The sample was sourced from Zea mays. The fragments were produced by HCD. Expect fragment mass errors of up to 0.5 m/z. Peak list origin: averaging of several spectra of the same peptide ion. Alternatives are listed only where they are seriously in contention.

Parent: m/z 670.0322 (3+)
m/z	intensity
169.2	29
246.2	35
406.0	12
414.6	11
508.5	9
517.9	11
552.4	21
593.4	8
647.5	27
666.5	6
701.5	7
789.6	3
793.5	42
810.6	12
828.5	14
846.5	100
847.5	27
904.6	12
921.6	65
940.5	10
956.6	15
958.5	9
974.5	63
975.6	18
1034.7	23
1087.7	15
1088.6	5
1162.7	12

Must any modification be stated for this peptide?
None to report.

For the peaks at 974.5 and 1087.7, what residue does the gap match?
The match is leucine or isoleucine (L/I): gap 113.2, residue mass 113.1.

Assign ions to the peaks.
846.5 -> y7, 921.6 -> b8, 974.5 -> y8, 793.5 -> b7, 246.2 -> y2, 847.5 -> y7 iso1, 647.5 -> b6-H2O, 1034.7 -> b9, 552.4 -> b5, 975.6 -> y8 iso1, 956.6 -> y8-H2O, 1087.7 -> y9, 828.5 -> y7-H2O, 1162.7 -> b10, 904.6 -> y15^2, 517.9 -> b9^2, 1088.6 -> y9 iso1

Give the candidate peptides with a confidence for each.
SLLHTIQQLQQELTEAR (almost certain, 99%)